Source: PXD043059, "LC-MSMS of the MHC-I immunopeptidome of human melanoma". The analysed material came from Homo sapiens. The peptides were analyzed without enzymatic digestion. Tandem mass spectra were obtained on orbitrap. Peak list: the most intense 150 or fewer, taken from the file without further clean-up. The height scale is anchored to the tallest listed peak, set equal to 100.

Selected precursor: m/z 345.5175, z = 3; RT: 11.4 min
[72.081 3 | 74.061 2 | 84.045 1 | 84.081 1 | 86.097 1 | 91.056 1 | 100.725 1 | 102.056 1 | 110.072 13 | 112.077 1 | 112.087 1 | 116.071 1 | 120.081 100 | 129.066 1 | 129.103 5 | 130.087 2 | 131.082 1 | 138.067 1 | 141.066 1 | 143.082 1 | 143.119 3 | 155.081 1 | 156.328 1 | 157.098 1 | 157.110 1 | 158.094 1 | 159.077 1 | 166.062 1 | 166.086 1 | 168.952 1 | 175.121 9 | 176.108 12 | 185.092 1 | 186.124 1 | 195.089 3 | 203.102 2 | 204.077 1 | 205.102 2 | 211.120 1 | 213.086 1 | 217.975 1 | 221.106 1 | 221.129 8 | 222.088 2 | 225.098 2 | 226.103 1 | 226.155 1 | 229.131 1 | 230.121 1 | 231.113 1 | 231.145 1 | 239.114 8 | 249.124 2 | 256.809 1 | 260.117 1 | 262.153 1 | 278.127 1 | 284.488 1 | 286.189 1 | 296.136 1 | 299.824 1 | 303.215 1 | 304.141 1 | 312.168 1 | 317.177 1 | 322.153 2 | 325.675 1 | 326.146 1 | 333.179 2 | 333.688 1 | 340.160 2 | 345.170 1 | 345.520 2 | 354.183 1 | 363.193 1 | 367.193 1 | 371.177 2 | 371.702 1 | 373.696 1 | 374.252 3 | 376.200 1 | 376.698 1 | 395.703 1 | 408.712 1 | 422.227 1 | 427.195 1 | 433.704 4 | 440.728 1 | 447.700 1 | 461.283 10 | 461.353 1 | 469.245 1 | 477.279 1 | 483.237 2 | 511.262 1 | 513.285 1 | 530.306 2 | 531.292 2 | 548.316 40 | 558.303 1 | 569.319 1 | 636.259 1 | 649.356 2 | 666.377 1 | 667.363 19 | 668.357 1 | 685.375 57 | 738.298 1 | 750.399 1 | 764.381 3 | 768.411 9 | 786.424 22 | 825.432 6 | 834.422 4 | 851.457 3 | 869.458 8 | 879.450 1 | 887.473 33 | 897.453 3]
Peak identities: 175.121 (y(1)); 303.215 (y(2)); 374.252 (y(3)); 461.283 (y(4)); 231.145 (y(4)(2+)); 548.316 (y(5)); 685.375 (y(6)); 229.131 (y(6)(3+)); 786.424 (y(7)); 887.473 (y(8)); 249.124 (b(2)); 157.110 (y(1)-18); 158.094 (y(1)-17); 286.189 (y(2)-17); 530.306 (y(5)-18); 531.292 (y(5)-17); 667.363 (y(6)-18); 668.357 (y(6)-17); 768.411 (y(7)-18); 869.458 (y(8)-18); 231.113 (b(2)-18); 221.129 (a(2)); 345.520 (precursor(3+)); 131.082 (int SA-28); 141.066 (int SA-18); 159.077 (int SA); 185.092 (int TT-18); 203.102 (int TT); 211.120 (int TH-28); 221.106 (int TH-18); 225.098 (int HS); 239.114 (int TH); 322.153 (int TTH-18); 326.146 (int THS); 340.160 (int TTH); 427.195 (int TTHS); 74.061 (immonium T); 84.081 (immonium K-17); 110.072 (immonium H); 112.087 (immonium R-17); 120.081 (immonium F); 226.103 (int HS M+1)
Peptide: FTTHSSAKR
Reliability: 99%
PTMs: none
Calculated mass: 1033.5305 Da
Matched intensity: 80%
Backbone bonds with an ion: 8 of 8
Protein match: Replication termination factor 2 (RTF2, Q9BY42)
Organism: Homo sapiens
Residues the ladder does not order: none